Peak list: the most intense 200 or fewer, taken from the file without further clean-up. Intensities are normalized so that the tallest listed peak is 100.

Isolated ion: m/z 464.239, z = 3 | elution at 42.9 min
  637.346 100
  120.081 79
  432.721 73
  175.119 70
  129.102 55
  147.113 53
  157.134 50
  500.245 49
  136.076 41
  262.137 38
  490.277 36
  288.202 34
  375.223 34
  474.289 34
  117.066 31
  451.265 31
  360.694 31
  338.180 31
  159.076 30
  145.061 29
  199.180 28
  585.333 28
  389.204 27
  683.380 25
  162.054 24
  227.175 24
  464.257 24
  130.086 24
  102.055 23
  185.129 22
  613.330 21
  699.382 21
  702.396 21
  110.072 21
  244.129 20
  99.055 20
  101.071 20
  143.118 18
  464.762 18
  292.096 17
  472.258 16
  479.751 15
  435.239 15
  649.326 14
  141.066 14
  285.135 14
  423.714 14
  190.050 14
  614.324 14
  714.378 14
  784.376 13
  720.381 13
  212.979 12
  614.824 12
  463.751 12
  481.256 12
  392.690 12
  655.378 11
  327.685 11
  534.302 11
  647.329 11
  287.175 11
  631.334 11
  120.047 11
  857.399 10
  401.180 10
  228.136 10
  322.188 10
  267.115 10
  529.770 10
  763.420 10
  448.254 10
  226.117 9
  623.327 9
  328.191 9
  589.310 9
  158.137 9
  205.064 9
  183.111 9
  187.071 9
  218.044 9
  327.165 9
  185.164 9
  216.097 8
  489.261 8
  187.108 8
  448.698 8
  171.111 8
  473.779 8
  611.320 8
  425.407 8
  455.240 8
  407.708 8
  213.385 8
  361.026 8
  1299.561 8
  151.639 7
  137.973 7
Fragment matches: 102.055 [imm E], 175.119 [y1], 288.202 [y2], 401.180 [b3], 435.239 [y3], 500.245 [b4], 534.302 [y4], 585.333 [a5], 613.330 [b5], 649.326 [y5], 714.378 [y6-CH4SO], 857.399 [b7]
Matches: {"DREVIEDVM[Oxidation]LR": 0.90}
Chemical formula: C57H99N17O21S
Calculated mass: 1389.6922 Da
Share of listed intensity explained: 15%
Bonds covered: 8 of 10
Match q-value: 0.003
Organism: Bos taurus
Precursor neutral mass: 1389.695 Da
Stretches of unproven order: D1-E3

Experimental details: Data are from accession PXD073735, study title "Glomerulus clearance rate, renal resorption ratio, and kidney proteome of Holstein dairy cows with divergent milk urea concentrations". The sample analysed here came from Bos taurus. Protease: trypsin. Run on Q Exactive HF.